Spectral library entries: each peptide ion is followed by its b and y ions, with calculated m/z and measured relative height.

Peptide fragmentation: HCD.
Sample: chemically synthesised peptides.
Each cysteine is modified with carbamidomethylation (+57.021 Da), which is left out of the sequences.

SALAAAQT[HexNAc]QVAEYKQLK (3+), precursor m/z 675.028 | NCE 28
picco 147.113 int. 12 y1
picco 159.076 int. 46 b2
picco 260.197 int. 14 y2
picco 272.160 int. 100 b3
picco 343.198 int. 52 b4
picco 388.255 int. 23 y3
picco 414.235 int. 44 b5
picco 440.250 int. 7 y7++
picco 485.272 int. 30 b6
picco 489.785 int. 2 y8++
picco 516.350 int. 18 y4
picco 613.330 int. 11 b7
picco 679.414 int. 23 y5
picco 808.456 int. 17 y6
picco 876.462 int. 3 y14++
picco 879.493 int. 54 y7
picco 978.562 int. 31 y8
picco 1106.620 int. 27 y9

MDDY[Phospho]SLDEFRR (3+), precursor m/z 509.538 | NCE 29
picco 175.119 int. 7 y1
picco 239.648 int. 3 y3++
picco 247.075 int. 6 b2
picco 304.169 int. 10 y4++
picco 361.683 int. 4 y5++
picco 418.225 int. 4 y6++
picco 461.741 int. 10 y7++
picco 478.288 int. 3 y3
picco 583.255 int. 19 y8++
picco 607.331 int. 7 y4
picco 640.769 int. 42 y9++
picco 698.282 int. 100 y10++

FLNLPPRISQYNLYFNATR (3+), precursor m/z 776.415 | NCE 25
picco 175.119 int. 1 y1
picco 261.160 int. 10 b2
picco 347.204 int. 1 y3
picco 375.203 int. 29 b3
picco 461.247 int. 2 y4
picco 488.287 int. 7 b4
picco 608.315 int. 8 y5
picco 722.391 int. 4 b12++
picco 771.378 int. 14 y6
picco 778.933 int. 4 b13++
picco 871.952 int. 7 y14++
picco 884.462 int. 5 y7
picco 920.479 int. 100 y15++
picco 977.021 int. 13 y16++
picco 998.505 int. 3 y8
picco 1026.539 int. 3 b17++
picco 1034.042 int. 46 y17++
picco 1090.584 int. 2 y18++
picco 1161.569 int. 2 y9
picco 1166.668 int. 1 b10
picco 1443.774 int. 1 b12

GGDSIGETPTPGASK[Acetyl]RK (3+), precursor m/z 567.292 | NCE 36
picco 115.050 int. 11 b2
picco 147.113 int. 5 y1
picco 230.077 int. 16 b3
picco 317.109 int. 22 b4
picco 344.709 int. 1 y6++
picco 393.235 int. 81 y7++
picco 430.193 int. 1 b5
picco 443.759 int. 10 y8++
picco 492.285 int. 38 y9++
picco 542.809 int. 26 y10++
picco 560.352 int. 7 y4
picco 607.330 int. 1 y11++
picco 631.389 int. 5 y5
picco 635.841 int. 41 y12++
picco 688.410 int. 16 y6
picco 692.383 int. 6 y13++
picco 735.899 int. 1 y14++
picco 785.463 int. 100 y7
picco 886.510 int. 13 y8
picco 983.563 int. 49 y9
picco 1084.611 int. 4 y10
picco 1270.675 int. 1 y12

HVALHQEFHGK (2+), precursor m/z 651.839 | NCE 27
picco 147.113 int. 2 y1
picco 204.134 int. 11 y2
picco 237.135 int. 72 b2
picco 308.172 int. 14 b3
picco 341.193 int. 10 y3
picco 421.256 int. 15 b4
picco 481.746 int. 3 b8++
picco 488.262 int. 7 y4
picco 533.775 int. 7 y9++
picco 550.275 int. 14 b9++
picco 558.315 int. 7 b5
picco 578.786 int. 12 b10++
picco 583.309 int. 22 y10++
picco 617.304 int. 9 y5
picco 686.373 int. 3 b6
picco 745.363 int. 9 y6
picco 815.416 int. 8 b7
picco 882.422 int. 26 y7
picco 962.484 int. 15 b8
picco 995.506 int. 17 y8
picco 1066.543 int. 100 y9
picco 1099.543 int. 8 b9
picco 1165.611 int. 11 y10

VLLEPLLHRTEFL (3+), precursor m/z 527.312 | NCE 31
picco 132.102 int. 2 y1
picco 213.160 int. 19 b2
picco 279.170 int. 3 y2
picco 326.244 int. 1 b3
picco 401.714 int. 2 y6++
picco 458.256 int. 4 y7++
picco 514.798 int. 2 y8++
picco 563.324 int. 100 y9++
picco 627.846 int. 9 y10++
picco 665.362 int. 6 y5
picco 684.388 int. 39 y11++
picco 740.930 int. 18 y12++
picco 802.421 int. 15 y6
picco 915.505 int. 10 y7
picco 1028.589 int. 3 y8
picco 1125.641 int. 15 y9
picco 1254.684 int. 1 y10

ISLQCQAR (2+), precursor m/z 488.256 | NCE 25
picco 175.119 int. 11 y1
picco 201.123 int. 63 b2
picco 246.156 int. 11 y2
picco 314.207 int. 4 b3
picco 331.656 int. 21 y5++
picco 374.215 int. 14 y3
picco 388.198 int. 95 y6++
picco 431.714 int. 31 y7++
picco 442.266 int. 10 b4
picco 534.245 int. 95 y4
picco 602.297 int. 1 b5
picco 662.304 int. 97 y5
picco 775.388 int. 82 y6
picco 801.392 int. 1 b7
picco 862.420 int. 100 y7

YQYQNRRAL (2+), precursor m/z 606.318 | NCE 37
picco 132.102 int. 5 y1
picco 203.139 int. 8 y2
picco 292.129 int. 100 b2
picco 359.240 int. 15 y3
picco 455.193 int. 8 b3
picco 460.757 int. 8 y7++
picco 505.252 int. 23 b7++
picco 524.786 int. 16 y8++
picco 920.506 int. 8 y7